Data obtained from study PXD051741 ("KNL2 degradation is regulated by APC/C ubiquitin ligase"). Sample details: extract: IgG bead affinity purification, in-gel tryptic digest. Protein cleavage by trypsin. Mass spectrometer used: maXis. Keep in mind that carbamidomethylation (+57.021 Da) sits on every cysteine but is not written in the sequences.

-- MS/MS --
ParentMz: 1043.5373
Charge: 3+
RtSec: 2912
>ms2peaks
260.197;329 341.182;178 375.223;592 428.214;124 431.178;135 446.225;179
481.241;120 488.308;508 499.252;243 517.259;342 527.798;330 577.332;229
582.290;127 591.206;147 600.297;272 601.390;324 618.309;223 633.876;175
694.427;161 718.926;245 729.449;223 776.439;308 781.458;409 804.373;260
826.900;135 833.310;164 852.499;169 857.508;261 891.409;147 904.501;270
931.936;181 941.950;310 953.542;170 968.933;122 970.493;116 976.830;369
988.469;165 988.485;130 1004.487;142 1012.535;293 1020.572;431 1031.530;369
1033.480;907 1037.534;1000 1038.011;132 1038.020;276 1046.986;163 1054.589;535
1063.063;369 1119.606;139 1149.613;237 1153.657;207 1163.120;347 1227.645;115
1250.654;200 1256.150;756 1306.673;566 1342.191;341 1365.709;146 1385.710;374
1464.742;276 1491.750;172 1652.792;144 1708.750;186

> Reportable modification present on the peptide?
Yes. What should be reported: deamidation on N17.

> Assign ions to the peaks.
1037.534 → precursor-H2O(3+)
1256.150 → y24(2+)
1306.673 → y25(2+)
1054.589 → y10
781.458 → y7
1385.710 → y27(2+)
976.830 → y29(3+)
1063.063 → y20(2+)
1163.120 → y22(2+)
517.259 → b6
1342.191 → y26(2+)
527.798 → y10(2+)
260.197 → y2
776.439 → y15(2+)
1012.535 → y19(2+)
1464.742 → y29(2+)
600.297 → b7-H2O
904.501 → y17(2+)
804.373 → b9
718.926 → y14(2+)
499.252 → b6-H2O
577.332 → y11(2+)
618.309 → b7
1153.657 → y11
446.225 → b5
341.182 → b4-H2O
633.876 → y12(2+)
1491.750 → b30(2+)
953.542 → y9
852.499 → y8
694.427 → y6
891.409 → b10
1004.487 → b11
1119.606 → y21(2+)
428.214 → b5-H2O
1227.645 → y23(2+)

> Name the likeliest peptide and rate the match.
VTSASATGESLTSEQQN[+0.9840]GLLVTTASPHSLLK, probability 0.98